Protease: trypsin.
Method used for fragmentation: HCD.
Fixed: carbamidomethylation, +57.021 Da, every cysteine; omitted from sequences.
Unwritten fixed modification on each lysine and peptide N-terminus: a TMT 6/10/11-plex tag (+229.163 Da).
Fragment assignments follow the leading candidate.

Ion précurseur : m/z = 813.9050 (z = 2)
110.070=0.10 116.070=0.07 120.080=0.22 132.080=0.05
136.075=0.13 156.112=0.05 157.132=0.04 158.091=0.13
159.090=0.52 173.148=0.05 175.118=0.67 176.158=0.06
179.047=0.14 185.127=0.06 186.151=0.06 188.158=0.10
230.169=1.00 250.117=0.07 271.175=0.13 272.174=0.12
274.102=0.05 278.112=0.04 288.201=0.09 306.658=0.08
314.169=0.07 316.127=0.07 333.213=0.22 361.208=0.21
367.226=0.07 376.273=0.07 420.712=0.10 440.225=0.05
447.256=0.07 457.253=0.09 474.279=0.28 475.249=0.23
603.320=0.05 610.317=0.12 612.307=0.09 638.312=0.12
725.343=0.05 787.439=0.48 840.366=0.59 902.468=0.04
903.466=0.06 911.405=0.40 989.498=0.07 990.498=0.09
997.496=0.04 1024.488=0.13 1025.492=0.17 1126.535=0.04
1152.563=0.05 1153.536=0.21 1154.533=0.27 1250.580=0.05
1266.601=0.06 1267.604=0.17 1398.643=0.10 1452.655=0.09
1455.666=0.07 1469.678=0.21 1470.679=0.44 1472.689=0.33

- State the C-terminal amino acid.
  That is arginine (R).

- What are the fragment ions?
  y1+ +R at 175.118, y2+ +L at 288.201, y3+ +W at 474.279, y4+ +E at 603.320, y6+ +AI at 787.439, y7+ +D at 902.468, y8+ +S at 989.498, y9+ +Y at 1152.563, y10+ +N at 1266.601, b1+ +M at 361.208, b2+ +N at 475.249, b3+ +Y at 638.312, b4+ +S at 725.343, b5+ +D at 840.366, b6+ +A at 911.405, b7+ +I at 1024.488, b8+ +E at 1153.536, y1-NH3+ at 158.091, y2-NH3+ at 271.175, y3-NH3+ at 457.253, a1+ at 333.213, a2+ at 447.256, a3+ at 610.317, internal-AI-CO at 157.132, internal-AI at 185.127, internal-NY-CO at 250.117, internal-SDA at 274.102, internal-NY at 278.112, internal-AIE at 314.169, internal-EW at 316.127, Imm-Y at 136.075, Imm-W at 159.090, cleaved tag at 230.169, b8+ isotope at 1154.533

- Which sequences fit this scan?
  MNYSDAIEWLR
Reliability: almost certain, 99%